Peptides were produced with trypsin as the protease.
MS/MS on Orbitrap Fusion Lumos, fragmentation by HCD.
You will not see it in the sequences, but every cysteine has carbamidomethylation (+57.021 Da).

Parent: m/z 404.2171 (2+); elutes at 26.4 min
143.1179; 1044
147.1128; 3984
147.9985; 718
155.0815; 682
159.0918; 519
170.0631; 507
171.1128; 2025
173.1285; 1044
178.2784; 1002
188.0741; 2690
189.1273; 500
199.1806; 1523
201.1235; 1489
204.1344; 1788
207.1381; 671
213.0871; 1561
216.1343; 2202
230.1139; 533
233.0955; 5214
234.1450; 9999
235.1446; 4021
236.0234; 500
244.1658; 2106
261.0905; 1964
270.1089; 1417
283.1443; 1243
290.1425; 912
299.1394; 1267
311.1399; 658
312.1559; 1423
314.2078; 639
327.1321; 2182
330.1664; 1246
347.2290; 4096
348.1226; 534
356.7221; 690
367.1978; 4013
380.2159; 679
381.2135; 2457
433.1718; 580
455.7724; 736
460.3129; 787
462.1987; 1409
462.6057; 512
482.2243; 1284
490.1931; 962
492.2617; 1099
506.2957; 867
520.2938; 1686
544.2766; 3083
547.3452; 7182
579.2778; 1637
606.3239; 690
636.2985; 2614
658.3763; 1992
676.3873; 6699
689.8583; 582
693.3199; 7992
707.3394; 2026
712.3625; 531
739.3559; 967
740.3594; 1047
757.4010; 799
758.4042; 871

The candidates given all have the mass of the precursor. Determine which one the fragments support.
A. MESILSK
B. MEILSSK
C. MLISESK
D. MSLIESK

Candidate A, MESILSK. The counts of b and y ions that match are 8 for A, 5 for B, 3 for C and 3 for D.

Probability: 0.99
Marked peaks: 147.11 (y_1), 216.13 (y_2-H2O), 233.10 (a_2), 234.15 (y_2), 261.09 (b_2), 312.16 (int ESI-H2O), 314.21 (int SIL), 330.17 (int ESI), 347.23 (y_3), 348.12 (b_3), 460.31 (y_4), 547.35 (y_5), 658.38 (y_6-H2O), 676.39 (y_6)